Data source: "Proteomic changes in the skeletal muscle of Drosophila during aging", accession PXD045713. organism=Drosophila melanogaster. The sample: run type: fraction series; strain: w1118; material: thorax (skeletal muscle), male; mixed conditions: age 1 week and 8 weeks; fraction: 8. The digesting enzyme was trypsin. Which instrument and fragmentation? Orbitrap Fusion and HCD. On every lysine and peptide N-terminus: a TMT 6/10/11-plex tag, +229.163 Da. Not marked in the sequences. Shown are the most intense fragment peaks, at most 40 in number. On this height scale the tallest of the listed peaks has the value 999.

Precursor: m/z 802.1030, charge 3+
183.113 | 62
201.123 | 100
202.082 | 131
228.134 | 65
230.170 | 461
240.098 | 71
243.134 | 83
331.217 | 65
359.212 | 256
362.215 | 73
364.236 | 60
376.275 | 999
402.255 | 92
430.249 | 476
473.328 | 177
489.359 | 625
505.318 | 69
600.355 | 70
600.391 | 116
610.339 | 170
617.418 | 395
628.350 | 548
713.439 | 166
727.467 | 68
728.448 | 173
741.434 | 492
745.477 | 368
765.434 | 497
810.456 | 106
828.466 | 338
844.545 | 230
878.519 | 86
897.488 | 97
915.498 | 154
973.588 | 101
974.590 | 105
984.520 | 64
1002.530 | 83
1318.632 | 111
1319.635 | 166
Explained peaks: 376.28 [y1 +K]; 489.36 [y2 +L]; 617.42 [y3 +Q]; 745.48 [y4 +Q]; 844.55 [y5 +V]; 973.59 [y6 +E]; 359.21 [b1 +E]; 430.25 [b2 +A]; 628.35 [b4 +PT]; 741.43 [b5 +L]; 828.47 [b6 +S]; 915.50 [b7 +S]; 1002.53 [b8 +S]; 1318.63 [b11 +NSD]; 600.39 [y3-17]; 727.47 [y4-18]; 728.45 [y4-17]; 610.34 [b4-18]; 810.46 [b6-18]; 897.49 [b7-18]; 984.52 [b8-18]; 331.22 [a1]; 402.26 [a2]; 600.36 [a4]; 713.44 [a5]; 183.11 [internal LS-18]; 201.12 [internal LS]; 202.08 [internal SN]; 228.13 [internal VQ]; 243.13 [internal LE]; 230.17 [whole tag]; 974.59 [y6 M+1]; 1319.64 [b11 M+1]
Assignment: EAPTLSSSNSDLEVQQLK
Chance of being right: 99%
Could also be: none found
Modified residues: only the fixed ones
Calculated mass: 2403.2899 Da
Precursor mass error: -1.1 ppm
Explained intensity: 88%
Cleavages seen: 14 of 17
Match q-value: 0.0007
Observed mass: 2403.287 Da
Order taken from the database: P3-T4, N9-D11